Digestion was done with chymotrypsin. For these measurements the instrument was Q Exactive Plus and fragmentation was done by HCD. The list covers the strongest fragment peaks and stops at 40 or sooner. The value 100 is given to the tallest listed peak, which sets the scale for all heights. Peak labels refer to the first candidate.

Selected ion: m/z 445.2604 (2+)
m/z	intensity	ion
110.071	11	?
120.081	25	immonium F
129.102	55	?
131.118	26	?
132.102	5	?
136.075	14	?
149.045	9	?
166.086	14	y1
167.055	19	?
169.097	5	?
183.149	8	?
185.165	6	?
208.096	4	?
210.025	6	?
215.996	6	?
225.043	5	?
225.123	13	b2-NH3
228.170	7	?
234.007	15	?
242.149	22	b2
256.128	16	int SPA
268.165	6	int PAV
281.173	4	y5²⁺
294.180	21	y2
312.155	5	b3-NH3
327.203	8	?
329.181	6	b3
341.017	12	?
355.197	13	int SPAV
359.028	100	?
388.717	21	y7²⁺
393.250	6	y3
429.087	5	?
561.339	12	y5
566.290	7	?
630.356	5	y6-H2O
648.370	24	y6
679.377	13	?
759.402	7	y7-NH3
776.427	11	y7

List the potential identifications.
LQSPAVKF
Estimated confidence: very strong